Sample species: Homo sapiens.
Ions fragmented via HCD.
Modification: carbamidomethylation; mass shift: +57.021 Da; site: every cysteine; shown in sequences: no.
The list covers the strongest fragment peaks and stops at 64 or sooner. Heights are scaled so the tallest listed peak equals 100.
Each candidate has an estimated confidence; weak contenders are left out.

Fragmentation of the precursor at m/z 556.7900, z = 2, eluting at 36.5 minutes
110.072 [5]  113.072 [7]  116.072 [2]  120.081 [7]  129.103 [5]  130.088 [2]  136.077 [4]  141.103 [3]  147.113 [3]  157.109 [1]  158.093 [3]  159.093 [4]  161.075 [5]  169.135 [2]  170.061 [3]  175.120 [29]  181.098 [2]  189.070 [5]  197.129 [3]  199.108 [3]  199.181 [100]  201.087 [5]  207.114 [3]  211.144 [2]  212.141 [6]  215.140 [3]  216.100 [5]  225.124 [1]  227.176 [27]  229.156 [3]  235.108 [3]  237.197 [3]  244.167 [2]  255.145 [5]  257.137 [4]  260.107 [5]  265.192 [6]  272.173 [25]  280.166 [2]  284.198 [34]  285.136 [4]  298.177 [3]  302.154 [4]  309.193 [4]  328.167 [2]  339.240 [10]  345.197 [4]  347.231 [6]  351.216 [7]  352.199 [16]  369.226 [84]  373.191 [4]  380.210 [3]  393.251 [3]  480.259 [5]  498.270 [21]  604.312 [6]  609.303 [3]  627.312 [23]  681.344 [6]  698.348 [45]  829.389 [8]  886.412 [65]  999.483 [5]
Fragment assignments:
175.120 y_1 +R
272.173 y_2 +P
369.226 y_3 +P
498.270 y_4 +E
627.312 y_5 +E
698.348 y_6 +A
829.389 y_7 +M
886.412 y_8 +G
227.176 b_2 +LL
284.198 b_3 +G
157.109 y_1-18
158.093 y_1-17
255.145 y_2-17
351.216 y_3-18
352.199 y_3-17
480.259 y_4-18
609.303 y_5-18
199.181 a_2
161.075 internal GM-28
189.070 internal GM
201.087 internal AE
260.107 internal GMA
302.154 internal LGM
373.191 internal LGMA
Matches: {"LLGMAEEPPR": "90%"}
PTMs: none
Formula: C48H81N13O15S
Monoisotopic mass: 1111.5696 Da
Residues the ladder does not order: none